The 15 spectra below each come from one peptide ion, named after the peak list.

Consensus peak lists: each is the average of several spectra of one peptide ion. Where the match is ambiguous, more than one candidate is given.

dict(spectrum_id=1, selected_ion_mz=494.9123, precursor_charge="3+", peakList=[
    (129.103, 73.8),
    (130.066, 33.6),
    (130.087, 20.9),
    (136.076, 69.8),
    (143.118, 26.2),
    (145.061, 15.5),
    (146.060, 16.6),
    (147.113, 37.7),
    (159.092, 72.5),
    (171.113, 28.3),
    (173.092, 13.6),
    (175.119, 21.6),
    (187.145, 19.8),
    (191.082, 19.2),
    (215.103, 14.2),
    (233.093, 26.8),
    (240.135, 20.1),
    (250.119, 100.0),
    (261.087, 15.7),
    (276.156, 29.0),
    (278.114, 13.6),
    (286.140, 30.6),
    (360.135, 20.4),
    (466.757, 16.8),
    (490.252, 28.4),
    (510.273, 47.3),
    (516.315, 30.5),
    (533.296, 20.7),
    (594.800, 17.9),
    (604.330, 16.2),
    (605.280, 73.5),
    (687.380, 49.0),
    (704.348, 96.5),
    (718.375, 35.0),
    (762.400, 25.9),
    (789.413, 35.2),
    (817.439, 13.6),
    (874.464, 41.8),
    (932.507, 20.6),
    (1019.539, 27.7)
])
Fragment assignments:
| m/z | ion |
|---|---|
| 147.113 | y1 |
| 762.400 | y6 |
| 932.507 | y8 |
| 466.757 | y8++ |
| 1019.539 | y9 |
| 510.273 | y9++ |
| 278.114 | b2 |
| 129.103 | y1-H2O |
| 130.087 | y1-NH3 |
| 594.800 | y10-NH3++ |
| 261.087 | b2-NH3 |
| 250.119 | a2 |
| 286.140 | GLD internal |
| 136.076 | imm. Y |
| 159.092 | imm. W |
Likeliest peptide: NYWSGLDDEKKK (0.90)
Order not fixed by the main ion series: N1-Y2, G5-L6, D7-K11

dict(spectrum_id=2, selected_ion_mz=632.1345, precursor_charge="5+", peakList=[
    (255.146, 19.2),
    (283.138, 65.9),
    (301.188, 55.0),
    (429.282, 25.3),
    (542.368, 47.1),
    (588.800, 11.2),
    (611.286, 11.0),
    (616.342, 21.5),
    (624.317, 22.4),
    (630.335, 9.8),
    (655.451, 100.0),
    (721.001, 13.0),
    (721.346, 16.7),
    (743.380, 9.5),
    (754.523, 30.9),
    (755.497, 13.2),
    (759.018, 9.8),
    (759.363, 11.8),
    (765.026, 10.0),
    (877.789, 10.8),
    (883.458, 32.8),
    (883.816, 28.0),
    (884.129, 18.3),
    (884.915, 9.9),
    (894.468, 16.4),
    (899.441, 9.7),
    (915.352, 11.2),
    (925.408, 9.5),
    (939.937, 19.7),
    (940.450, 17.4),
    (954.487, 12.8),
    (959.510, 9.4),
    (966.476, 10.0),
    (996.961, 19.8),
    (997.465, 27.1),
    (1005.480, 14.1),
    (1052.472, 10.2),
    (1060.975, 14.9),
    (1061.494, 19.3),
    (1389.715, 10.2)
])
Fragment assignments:
| m/z | ion |
|---|---|
| 301.188 | y3 |
| 429.282 | y4 |
| 542.368 | y5 |
| 655.451 | y6 |
| 754.523 | y7 |
| 1389.715 | y12 |
| 883.458 | y24+++ |
| 283.138 | b3 |
| 588.800 | b11++ |
| 624.317 | b12++ |
| 721.001 | b20+++ |
| 759.018 | b21+++ |
| 255.146 | a3 |
| 721.346 | b20+++ 13C |
| 759.363 | b21+++ 13C |
Likeliest peptide: PGQPEPVRTVDALGNVHYDDNQVILKGPK (0.90)
From protein: LPS-assembly protein LptD (lptD, P31554)
Order not fixed by the main ion series: P1-Q3, P4-E5, P6-D11, L13-H17, Y18-D20, G27-K29

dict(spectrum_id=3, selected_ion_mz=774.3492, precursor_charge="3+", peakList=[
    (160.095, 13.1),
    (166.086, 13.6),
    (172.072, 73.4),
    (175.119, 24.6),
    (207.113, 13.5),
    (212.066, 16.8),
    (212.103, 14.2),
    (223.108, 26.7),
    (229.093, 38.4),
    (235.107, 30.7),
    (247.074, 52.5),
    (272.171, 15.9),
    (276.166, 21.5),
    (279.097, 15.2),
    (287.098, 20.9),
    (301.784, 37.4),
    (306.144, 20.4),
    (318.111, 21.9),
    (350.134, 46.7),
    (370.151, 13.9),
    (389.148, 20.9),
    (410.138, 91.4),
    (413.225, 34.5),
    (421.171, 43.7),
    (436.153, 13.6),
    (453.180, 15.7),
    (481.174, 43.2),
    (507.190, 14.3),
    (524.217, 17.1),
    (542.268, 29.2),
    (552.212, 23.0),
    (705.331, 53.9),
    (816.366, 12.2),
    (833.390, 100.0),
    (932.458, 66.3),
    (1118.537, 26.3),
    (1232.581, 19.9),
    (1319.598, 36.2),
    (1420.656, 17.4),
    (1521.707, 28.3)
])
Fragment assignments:
| m/z | ion |
|---|---|
| 175.119 | y1 |
| 276.166 | y2 |
| 413.225 | y3 |
| 542.268 | y4 |
| 705.331 | y5 |
| 833.390 | y6 |
| 932.458 | y7 |
| 1118.537 | y8 |
| 1232.581 | y9 |
| 1420.656 | y11 |
| 1521.707 | y12 |
| 172.072 | b2 |
| 229.093 | b3 |
| 816.366 | y6-NH3 |
| 212.066 | b3-NH3 |
| 287.098 | DNG internal |
| 421.171 | QYE internal |
Likeliest peptide: NGGWDNGVTTSNWVQYEHTR (0.99)
From protein: Ferrienterobactin receptor (fepA, P05825)
Order not fixed by the main ion series: N1-G2, W4-V8, T10-S11

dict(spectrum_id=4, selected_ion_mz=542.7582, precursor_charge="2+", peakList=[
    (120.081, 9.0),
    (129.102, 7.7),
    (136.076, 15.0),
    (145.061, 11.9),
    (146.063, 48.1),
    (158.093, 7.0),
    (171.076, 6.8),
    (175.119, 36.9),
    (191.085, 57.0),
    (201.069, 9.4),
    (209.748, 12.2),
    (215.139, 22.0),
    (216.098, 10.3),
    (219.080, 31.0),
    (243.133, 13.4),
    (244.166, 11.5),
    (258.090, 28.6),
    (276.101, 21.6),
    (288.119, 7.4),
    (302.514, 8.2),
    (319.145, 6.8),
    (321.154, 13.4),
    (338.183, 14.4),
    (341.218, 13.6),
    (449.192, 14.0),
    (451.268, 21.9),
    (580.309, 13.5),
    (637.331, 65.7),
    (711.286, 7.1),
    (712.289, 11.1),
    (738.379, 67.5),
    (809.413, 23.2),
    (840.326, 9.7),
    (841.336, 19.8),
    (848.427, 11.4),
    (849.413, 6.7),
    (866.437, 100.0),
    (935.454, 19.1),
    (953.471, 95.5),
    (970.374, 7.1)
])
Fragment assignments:
| m/z | ion |
|---|---|
| 175.119 | y1 |
| 338.183 | y2 |
| 451.268 | y3 |
| 580.309 | y4 |
| 637.331 | y5 |
| 738.379 | y6 |
| 809.413 | y7 |
| 866.437 | y8 |
| 953.471 | y9 |
| 219.080 | b2 |
| 276.101 | b3 |
| 158.093 | y1-NH3 |
| 321.154 | y2-NH3 |
| 848.427 | y8-H2O |
| 849.413 | y8-NH3 |
| 935.454 | y9-H2O |
| 201.069 | b2-H2O |
| 258.090 | b3-H2O |
| 191.085 | a2 |
| 145.061 | SG internal |
| 215.139 | EI-CO internal |
| 216.098 | SGA internal |
| 243.133 | EI internal |
| 288.119 | TGE internal |
| 136.076 | imm. Y |
Likeliest peptide: MSGATGEIYR (0.99)
From protein: Multidrug resistance protein MdtF (mdtF, P37637)
Order not fixed by the main ion series: none

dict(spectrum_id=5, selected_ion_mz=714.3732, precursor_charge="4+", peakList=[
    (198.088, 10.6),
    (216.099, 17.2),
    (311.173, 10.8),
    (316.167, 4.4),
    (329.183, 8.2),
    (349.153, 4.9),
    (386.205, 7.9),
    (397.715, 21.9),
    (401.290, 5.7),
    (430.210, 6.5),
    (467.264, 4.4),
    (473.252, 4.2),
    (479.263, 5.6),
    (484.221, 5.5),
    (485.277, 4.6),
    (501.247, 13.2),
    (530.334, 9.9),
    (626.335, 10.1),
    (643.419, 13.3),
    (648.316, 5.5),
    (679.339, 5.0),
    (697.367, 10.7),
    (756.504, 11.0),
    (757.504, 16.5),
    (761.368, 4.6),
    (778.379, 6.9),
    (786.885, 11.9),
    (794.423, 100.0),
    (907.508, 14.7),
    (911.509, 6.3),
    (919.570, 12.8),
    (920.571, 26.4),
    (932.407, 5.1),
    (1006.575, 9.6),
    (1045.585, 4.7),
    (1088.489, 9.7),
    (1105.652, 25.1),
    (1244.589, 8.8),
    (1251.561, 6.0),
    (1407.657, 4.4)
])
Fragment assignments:
| m/z | ion |
|---|---|
| 479.263 | y4 |
| 626.335 | y5 |
| 697.367 | y6 |
| 794.423 | y7 |
| 397.715 | y7++ |
| 907.508 | y8 |
| 1006.575 | y9 |
| 216.099 | b2 |
| 329.183 | b3 |
| 386.205 | b4 |
| 485.277 | b5 |
| 911.509 | b9 |
| 786.885 | b15++ |
| 198.088 | b2-H2O |
| 311.173 | b3-H2O |
| 467.264 | b5-H2O |
| 778.379 | b15-NH3++ |
| 316.167 | PAF internal |
| 430.210 | PAFN internal |
| 501.247 | PAFNA internal |
| 648.316 | PAFNAF internal |
Likeliest peptide: NTIGVGVNRPGC(+57.02)FAEYLVIPAFNAFK (0.90)
From protein: L-threonine 3-dehydrogenase (tdh, P07913)
Order not fixed by the main ion series: N1-T2, G6-R9, P10-E15, Y16-L17, N23-K26

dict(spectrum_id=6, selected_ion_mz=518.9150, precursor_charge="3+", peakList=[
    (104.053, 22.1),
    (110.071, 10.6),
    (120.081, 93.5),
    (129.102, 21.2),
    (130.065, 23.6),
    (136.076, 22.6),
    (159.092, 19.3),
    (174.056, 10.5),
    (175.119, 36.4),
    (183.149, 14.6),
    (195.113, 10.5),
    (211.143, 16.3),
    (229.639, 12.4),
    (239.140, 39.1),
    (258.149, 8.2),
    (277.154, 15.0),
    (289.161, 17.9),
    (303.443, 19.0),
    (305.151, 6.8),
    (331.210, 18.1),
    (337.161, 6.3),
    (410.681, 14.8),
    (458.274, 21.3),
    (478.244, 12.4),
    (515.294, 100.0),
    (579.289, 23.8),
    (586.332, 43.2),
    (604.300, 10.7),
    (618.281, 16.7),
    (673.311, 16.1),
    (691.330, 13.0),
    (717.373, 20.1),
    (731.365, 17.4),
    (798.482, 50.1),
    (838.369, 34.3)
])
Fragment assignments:
| m/z | ion |
|---|---|
| 175.119 | y1 |
| 458.274 | y4 |
| 229.639 | y4++ |
| 515.294 | y5 |
| 258.149 | y5++ |
| 586.332 | y6 |
| 717.373 | y7 |
| 604.300 | b4 |
| 691.330 | b5 |
| 838.369 | b6 |
| 337.161 | b5-H2O++ |
| 410.681 | b6-H2O++ |
| 104.053 | imm. M |
| 120.081 | imm. F |
| 159.092 | imm. W |
Likeliest peptide: NRWFSM(+15.99)MAGPSVR (0.98)
Order not fixed by the main ion series: N1-F4, P10-V12

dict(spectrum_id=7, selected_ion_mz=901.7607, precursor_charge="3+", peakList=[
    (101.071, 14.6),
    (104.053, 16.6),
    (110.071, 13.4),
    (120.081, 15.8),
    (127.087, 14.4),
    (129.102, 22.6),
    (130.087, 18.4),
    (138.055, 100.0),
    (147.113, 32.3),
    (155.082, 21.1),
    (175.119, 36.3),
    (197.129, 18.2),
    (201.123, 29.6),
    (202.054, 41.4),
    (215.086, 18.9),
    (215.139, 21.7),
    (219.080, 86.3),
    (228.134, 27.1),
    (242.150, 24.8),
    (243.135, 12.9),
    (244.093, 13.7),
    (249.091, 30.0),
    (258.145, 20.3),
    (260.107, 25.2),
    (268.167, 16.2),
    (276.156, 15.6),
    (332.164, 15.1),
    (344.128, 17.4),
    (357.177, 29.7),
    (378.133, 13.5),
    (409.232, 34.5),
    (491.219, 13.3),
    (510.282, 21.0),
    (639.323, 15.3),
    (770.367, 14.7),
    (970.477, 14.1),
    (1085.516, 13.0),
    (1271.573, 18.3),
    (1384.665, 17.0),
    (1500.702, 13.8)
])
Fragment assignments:
| m/z | ion |
|---|---|
| 175.119 | y1 |
| 409.232 | y3 |
| 510.282 | y4 |
| 639.323 | y5 |
| 770.367 | y6 |
| 970.477 | y8 |
| 1085.516 | y9 |
| 1271.573 | y11 |
| 1384.665 | y12 |
| 249.091 | b2 |
| 378.133 | b3 |
| 491.219 | b4 |
| 332.164 | SLM internal |
| 101.071 | imm. Q |
| 104.053 | imm. M |
| 110.071 | imm. H |
Likeliest peptide: M(+15.99)TEIMQLLN(+0.98)LDLADDSLMETPHR (0.95)
From protein: GTP cyclohydrolase 1 (folE, P0A6T5)
Order not fixed by the main ion series: M1-T2, M5-D11, A13-D14, S16-L17, P21-H22

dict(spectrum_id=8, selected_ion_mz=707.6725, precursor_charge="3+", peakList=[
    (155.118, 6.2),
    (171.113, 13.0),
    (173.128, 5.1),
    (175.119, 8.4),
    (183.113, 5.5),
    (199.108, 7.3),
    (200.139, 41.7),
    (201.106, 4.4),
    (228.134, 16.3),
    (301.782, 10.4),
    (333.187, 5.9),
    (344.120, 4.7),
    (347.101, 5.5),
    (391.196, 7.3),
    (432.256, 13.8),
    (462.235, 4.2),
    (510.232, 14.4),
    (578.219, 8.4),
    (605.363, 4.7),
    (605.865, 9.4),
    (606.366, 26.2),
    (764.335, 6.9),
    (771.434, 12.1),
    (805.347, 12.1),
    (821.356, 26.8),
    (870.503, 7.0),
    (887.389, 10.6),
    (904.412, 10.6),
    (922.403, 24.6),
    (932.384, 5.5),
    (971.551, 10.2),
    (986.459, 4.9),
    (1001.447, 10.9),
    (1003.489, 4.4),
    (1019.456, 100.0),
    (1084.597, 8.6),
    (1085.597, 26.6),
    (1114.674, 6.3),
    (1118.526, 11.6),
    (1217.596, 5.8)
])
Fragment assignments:
| m/z | ion |
|---|---|
| 175.119 | y1 |
| 333.187 | y3 |
| 432.256 | y4 |
| 764.335 | y7 |
| 821.356 | y8 |
| 922.403 | y9 |
| 1019.456 | y10 |
| 510.232 | y10++ |
| 1118.526 | y11 |
| 1217.596 | y12 |
| 228.134 | b2 |
| 391.196 | b3 |
| 462.235 | b4 |
| 805.347 | b7 |
| 904.412 | b8 |
| 1003.489 | b9 |
| 1001.447 | y10-H2O |
| 887.389 | b8-NH3 |
| 986.459 | b9-NH3 |
| 200.139 | a2 |
| 171.113 | PT-CO internal |
| 199.108 | PT internal |
| 344.120 | NND internal |
Likeliest peptide: NIYANNDVVVPTGGC(+57.02)DVSAR (0.99)
From protein: Type 1 fimbrin D-mannose specific adhesin (fimH, P08191)
Order not fixed by the main ion series: N1-I2, N5-D7, G14-D16, S18-A19

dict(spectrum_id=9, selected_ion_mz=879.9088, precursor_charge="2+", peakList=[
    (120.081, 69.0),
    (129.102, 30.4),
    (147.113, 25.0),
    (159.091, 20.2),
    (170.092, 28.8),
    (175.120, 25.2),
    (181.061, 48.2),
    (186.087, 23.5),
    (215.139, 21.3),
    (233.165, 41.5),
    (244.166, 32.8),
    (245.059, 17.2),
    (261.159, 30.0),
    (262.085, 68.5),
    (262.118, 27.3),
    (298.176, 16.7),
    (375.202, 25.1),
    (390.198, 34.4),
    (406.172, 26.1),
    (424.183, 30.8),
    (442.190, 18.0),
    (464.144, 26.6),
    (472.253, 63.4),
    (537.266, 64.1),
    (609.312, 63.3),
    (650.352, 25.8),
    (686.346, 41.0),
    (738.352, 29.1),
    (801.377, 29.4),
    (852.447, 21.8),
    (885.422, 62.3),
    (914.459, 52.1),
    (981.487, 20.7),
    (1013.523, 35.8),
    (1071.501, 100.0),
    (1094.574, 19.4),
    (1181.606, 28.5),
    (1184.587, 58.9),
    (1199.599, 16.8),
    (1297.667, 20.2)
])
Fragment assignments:
| m/z | ion |
|---|---|
| 147.113 | y1 |
| 390.198 | y3 |
| 537.266 | y4 |
| 650.352 | y5 |
| 852.447 | y7 |
| 981.487 | y8 |
| 1094.574 | y9 |
| 1181.606 | y10 |
| 129.102 | y1-H2O |
| 245.059 | b2-H2O |
| 375.202 | LFN internal |
| 120.081 | imm. F |
Likeliest peptide: N(+0.98)M(+15.99)SDLSLETTLFNEK (0.99)
From protein: L-lactate dehydrogenase (lldD, P33232)
Order not fixed by the main ion series: N1-L5, N13-E14

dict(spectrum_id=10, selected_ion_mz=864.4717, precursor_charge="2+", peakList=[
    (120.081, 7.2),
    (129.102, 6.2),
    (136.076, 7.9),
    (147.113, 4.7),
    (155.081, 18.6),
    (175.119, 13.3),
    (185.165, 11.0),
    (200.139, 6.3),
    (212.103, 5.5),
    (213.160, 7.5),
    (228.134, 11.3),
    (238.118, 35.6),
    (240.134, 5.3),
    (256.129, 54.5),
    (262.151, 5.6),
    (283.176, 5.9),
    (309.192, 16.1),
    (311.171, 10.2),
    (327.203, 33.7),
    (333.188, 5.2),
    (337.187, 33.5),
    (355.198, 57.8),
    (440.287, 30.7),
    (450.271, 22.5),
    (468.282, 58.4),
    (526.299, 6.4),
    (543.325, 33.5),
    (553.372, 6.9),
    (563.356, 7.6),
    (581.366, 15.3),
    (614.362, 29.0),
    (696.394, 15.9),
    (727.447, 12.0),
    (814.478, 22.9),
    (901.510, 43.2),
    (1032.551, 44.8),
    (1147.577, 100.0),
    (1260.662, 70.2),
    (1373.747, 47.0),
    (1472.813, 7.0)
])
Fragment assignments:
| m/z | ion |
|---|---|
| 175.119 | y1 |
| 262.151 | y2 |
| 333.188 | y3 |
| 543.325 | y5 |
| 614.362 | y6 |
| 727.447 | y7 |
| 814.478 | y8 |
| 901.510 | y9 |
| 1032.551 | y10 |
| 1147.577 | y11 |
| 1260.662 | y12 |
| 1373.747 | y13 |
| 1472.813 | y14 |
| 155.081 | b2 |
| 256.129 | b3 |
| 355.198 | b4 |
| 468.282 | b5 |
| 581.366 | b6 |
| 696.394 | b7 |
| 526.299 | y5-NH3 |
| 238.118 | b3-H2O |
| 337.187 | b4-H2O |
| 450.271 | b5-H2O |
| 563.356 | b6-H2O |
| 228.134 | a3 |
| 327.203 | a4 |
| 440.287 | a5 |
| 553.372 | a6 |
| 185.165 | VL-CO internal |
| 213.160 | VL internal |
Likeliest peptide: PGTVLIDMSSIAPLASR (0.99)
From protein: 2-hydroxy-3-oxopropionate reductase (garR, P0ABQ2)
Order not fixed by the main ion series: P1-G2, P13-L14

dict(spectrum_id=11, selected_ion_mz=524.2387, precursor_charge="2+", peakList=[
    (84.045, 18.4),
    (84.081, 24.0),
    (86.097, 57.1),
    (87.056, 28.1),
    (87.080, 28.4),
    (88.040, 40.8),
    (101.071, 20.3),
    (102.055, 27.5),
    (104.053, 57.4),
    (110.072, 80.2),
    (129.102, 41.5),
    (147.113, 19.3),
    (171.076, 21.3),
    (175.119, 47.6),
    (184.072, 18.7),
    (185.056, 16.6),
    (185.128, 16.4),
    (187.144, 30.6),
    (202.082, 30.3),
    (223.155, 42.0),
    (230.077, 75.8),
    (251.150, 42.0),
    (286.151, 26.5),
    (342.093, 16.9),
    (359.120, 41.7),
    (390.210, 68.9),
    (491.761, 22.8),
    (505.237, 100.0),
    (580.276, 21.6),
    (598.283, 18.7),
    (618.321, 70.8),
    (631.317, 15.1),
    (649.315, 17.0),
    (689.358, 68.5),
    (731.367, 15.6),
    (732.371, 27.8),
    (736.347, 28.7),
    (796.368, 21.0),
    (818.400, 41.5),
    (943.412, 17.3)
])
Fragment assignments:
| m/z | ion |
|---|---|
| 175.119 | y1 |
| 390.210 | y3 |
| 505.237 | y4 |
| 618.321 | y5 |
| 689.358 | y6 |
| 818.400 | y7 |
| 230.077 | b2 |
| 359.120 | b3 |
| 286.151 | y2-NH3 |
| 342.093 | b3-NH3 |
| 87.056 | a1 |
| 202.082 | a2 |
| 185.128 | AL internal |
| 84.045 | imm. E-H2O |
| 86.097 | imm. L/I |
| 88.040 | imm. D |
| 101.071 | imm. Q |
| 102.055 | imm. E |
Likeliest peptide: NDEALN(+0.98)SQR (0.99)
From protein: UPF0227 protein YcfP (ycfP, P0A8E1)
Order not fixed by the main ion series: N1-D2, S7-Q8

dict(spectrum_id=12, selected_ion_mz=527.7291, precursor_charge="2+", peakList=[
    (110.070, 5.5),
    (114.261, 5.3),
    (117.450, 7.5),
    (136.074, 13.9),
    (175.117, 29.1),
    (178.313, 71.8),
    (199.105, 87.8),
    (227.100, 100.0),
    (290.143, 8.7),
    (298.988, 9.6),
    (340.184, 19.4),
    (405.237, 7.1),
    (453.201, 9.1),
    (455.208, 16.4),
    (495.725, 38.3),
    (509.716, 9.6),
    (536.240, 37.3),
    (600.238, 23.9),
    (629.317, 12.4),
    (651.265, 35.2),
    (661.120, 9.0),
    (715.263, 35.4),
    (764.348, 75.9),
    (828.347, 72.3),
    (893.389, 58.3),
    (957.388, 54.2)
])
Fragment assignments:
| m/z | ion |
|---|---|
| 175.117 | y1 |
| 290.143 | y2 |
| 453.201 | y3 |
| 600.238 | y4 |
| 715.263 | y5 |
| 828.347 | y6 |
| 957.388 | y7 |
| 227.100 | b2 |
| 340.184 | b3 |
| 455.208 | b4 |
| 536.240 | y4-CH4SO |
| 651.265 | y5-CH4SO |
| 764.348 | y6-CH4SO |
| 893.389 | y7-CH4SO |
| 199.105 | a2 |
| 495.725 | p-CH4SO++ |
| 136.074 | imm. Y |
Likeliest peptide: PELDM(+15.99)YDR (0.99)
From protein: Glucose-1-phosphate adenylyltransferase (glgC, P0A6V1)
Order not fixed by the main ion series: none

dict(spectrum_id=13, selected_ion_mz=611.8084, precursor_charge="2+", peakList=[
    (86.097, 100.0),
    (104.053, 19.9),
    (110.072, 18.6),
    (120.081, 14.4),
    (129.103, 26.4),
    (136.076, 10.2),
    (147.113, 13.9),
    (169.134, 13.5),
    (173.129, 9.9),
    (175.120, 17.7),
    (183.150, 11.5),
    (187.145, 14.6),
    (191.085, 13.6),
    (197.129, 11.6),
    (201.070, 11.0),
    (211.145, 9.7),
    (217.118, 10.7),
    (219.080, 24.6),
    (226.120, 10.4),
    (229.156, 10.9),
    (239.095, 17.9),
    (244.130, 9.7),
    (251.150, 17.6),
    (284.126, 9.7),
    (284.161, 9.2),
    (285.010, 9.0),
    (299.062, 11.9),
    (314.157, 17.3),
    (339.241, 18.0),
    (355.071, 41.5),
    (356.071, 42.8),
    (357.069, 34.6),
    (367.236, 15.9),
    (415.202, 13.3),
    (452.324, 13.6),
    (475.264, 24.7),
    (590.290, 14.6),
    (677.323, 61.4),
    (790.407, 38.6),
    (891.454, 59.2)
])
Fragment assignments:
| m/z | ion |
|---|---|
| 175.120 | y1 |
| 475.264 | y5 |
| 590.290 | y6 |
| 677.323 | y7 |
| 790.407 | y8 |
| 891.454 | y9 |
| 219.080 | b2 |
| 201.070 | b2-H2O |
| 314.157 | b3-H2O |
| 415.202 | b4-H2O |
| 191.085 | a2 |
| 86.097 | imm. L/I |
| 104.053 | imm. M |
Likeliest peptide: MSITLSDSAAAR (0.99)
From protein: Iron-binding protein IscA (iscA, P0AAC8)
Order not fixed by the main ion series: M1-S2, S8-A11

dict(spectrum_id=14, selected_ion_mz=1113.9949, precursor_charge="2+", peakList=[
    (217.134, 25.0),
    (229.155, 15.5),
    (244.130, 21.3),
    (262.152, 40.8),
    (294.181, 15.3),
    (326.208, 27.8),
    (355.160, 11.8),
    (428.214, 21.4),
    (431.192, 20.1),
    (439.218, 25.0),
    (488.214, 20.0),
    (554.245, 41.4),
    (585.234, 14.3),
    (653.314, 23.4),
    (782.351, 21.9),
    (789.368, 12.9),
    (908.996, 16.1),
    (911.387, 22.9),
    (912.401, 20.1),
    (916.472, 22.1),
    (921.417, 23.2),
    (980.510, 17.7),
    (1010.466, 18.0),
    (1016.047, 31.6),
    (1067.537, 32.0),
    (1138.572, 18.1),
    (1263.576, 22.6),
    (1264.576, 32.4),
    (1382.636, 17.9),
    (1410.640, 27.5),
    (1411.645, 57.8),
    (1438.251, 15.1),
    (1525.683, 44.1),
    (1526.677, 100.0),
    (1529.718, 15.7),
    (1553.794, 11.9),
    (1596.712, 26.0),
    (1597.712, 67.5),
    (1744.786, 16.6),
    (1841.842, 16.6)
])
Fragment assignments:
| m/z | ion |
|---|---|
| 294.181 | y2 |
| 980.510 | y9 |
| 1067.537 | y10 |
| 1138.572 | y11 |
| 1382.636 | y13 |
| 1529.718 | y14 |
Likeliest peptide: NSEGYFFDEASSSNGELVFK (0.90)
Order not fixed by the main ion series: N1-F6, D8-E9, S12-V18, F19-K20

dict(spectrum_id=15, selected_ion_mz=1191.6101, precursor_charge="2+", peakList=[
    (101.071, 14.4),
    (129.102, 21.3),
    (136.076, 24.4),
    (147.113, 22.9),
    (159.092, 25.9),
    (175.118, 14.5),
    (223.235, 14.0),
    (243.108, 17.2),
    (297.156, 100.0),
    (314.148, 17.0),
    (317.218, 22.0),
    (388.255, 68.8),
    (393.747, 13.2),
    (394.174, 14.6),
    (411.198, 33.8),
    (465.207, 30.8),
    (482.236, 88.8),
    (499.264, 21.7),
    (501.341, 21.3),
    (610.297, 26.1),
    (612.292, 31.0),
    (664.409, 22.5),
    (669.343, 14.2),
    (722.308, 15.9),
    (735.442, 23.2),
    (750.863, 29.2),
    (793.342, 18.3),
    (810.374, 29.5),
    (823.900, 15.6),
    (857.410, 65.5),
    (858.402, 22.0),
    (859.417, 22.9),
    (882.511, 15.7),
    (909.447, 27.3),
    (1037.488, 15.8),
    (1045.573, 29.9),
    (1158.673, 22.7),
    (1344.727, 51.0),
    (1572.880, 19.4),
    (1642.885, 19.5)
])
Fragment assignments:
| m/z | ion |
|---|---|
| 147.113 | y1 |
| 317.218 | y3 |
| 388.255 | y4 |
| 501.341 | y5 |
| 664.409 | y6 |
| 735.442 | y7 |
| 882.511 | y8 |
| 1045.573 | y9 |
| 1158.673 | y10 |
| 1344.727 | y11 |
| 297.156 | b3 |
| 411.198 | b4 |
| 482.236 | b5 |
| 610.297 | b6 |
| 810.374 | b8 |
| 909.447 | b9 |
| 129.102 | y1-H2O |
| 394.174 | b4-NH3 |
| 465.207 | b5-NH3 |
| 722.308 | b7-NH3 |
| 793.342 | b8-NH3 |
| 243.108 | QN internal |
| 314.148 | AQN internal |
| 101.071 | imm. Q |
| 136.076 | imm. Y |
| 159.092 | imm. W |
Likeliest peptide: PAQNAQEAVQ(+0.98)WLYFAYLAAVK (0.99)
From protein: PFL-like enzyme TdcE (tdcE, P42632)
Order not fixed by the main ion series: P1-Q3, E7-A8, A19-V20

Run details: Sample origin: Escherichia coli. For these spectra the fragmentation method was HCD.